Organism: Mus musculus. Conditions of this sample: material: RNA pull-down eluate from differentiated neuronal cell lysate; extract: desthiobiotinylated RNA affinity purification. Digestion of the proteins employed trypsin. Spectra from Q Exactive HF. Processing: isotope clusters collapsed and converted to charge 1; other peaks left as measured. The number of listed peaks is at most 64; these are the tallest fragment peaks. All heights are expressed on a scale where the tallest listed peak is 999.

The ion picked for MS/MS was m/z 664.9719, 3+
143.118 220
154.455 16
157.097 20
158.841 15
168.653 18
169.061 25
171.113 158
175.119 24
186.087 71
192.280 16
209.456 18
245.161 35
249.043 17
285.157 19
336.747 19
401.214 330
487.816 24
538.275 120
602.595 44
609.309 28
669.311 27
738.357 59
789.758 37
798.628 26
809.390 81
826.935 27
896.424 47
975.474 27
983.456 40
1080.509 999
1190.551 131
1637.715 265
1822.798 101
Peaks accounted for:
143.118,a2
157.097,int. VG
171.113,b2
175.119,y1
186.087,int. GQ
285.157,int. VGQ
401.214,y3
538.275,y4
609.309,y5
669.311,y12++
738.357,y6
809.390,y7
896.424,y8
983.456,y9
1080.509,y10
1190.551,y11-H2O
1637.715,y15
1822.798,y17
What it could be:
- AVGQGNEEQPSSAEAHPER (99%)
Chemical formula: C80H125N27O33
Calculated monoisotopic mass: 1991.8933 Da
Error: +0.3 ppm
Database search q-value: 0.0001
Protein's organism: Mus musculus
Order taken from the database: A1-V2, G3-Q4, G5-E7, E8-Q9, P17-E18